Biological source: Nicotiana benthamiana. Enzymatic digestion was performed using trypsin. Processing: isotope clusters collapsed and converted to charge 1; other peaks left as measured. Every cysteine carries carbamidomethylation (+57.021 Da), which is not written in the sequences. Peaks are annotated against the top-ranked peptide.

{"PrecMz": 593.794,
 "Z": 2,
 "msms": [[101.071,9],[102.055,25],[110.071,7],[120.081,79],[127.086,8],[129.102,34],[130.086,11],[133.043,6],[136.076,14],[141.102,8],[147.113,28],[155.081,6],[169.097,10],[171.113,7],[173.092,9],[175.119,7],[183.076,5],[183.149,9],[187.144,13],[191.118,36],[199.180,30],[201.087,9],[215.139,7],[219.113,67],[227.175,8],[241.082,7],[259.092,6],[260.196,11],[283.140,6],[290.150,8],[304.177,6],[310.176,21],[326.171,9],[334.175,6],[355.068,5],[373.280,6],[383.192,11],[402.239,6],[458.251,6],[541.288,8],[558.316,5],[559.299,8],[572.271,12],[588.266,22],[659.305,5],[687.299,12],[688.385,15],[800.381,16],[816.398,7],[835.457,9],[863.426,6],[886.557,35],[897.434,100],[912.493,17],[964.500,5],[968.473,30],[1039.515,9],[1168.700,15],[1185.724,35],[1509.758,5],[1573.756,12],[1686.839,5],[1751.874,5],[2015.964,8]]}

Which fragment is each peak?
120.08 -> Imm-F | 129.10 -> y1-H2O | 130.09 -> y1-NH3 | 136.08 -> Imm-Y | 141.10 -> int(AP-CO) | 147.11 -> y1 | 169.10 -> int(AP) | 191.12 -> a2 | 219.11 -> b2 | 290.15 -> b3 | 310.18 -> y2 | 326.17 -> int(PLD) | 572.27 -> y4 | 588.27 -> int(PLDFD) | 687.30 -> y5 | 800.38 -> y6 | 897.43 -> y7 | 968.47 -> y8 | 1039.52 -> y9

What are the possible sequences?
#1 FAAPLDFDYK (prob. 0.99)

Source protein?
G patch domain-containing protein 1 (LOC104216308, A0A1U7VE39, Nicotiana sylvestris), residues 382 to 391; it is shared, with other genes numbering 1.

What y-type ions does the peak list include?
y1, y2, y4, y5, y6, y7, y8 and y9.

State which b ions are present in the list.
b2 and b3.